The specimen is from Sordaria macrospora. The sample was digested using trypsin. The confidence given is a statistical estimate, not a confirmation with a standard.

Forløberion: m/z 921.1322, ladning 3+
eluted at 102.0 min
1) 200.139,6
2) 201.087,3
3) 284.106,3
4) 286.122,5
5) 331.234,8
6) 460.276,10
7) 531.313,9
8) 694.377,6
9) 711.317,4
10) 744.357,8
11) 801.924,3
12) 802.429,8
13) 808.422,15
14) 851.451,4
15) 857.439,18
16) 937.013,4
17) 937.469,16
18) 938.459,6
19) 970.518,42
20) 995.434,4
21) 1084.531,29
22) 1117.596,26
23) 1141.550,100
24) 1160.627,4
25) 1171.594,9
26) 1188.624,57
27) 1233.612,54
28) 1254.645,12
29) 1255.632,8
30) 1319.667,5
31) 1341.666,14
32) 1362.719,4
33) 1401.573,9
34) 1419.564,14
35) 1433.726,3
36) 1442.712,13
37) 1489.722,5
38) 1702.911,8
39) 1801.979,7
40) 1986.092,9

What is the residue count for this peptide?
The peptide has 25 residues.

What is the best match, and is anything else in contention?
KTVNGEDILFAMTSLGFENYAEALK [high, 99%]

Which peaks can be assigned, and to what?
201.09 AE internal | 331.23 y3 | 460.28 y4 | 531.31 y5 | 694.38 y6 | 744.36 b7 | 808.42 y7 | 857.44 b8 | 937.47 y8 | 970.52 b9 | 1084.53 y9 | 1117.60 b10 | 1141.55 y10 | 1160.63 a11 | 1171.59 b11-NH3 | 1188.62 b11 | 1254.65 y11 | 1319.67 b12 | 1341.67 y12 | 1442.71 y13 | 1489.72 b14-H2O

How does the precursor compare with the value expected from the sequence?
The error is +2.4 ppm, given a calculated m/z of 921.1300.

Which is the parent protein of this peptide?
Transcription factor CBF/NF-Y/archaeal histone domain-containing protein (SMACR_04862, A0A8S8ZU11), residues 102 to 126.

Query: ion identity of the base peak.
At m/z 1141.550 the ion is y10, which denotes the last 10 residues (GFENYAEALK), charge 1+.

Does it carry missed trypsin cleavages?
Yes; the enzyme missed 1, after K1.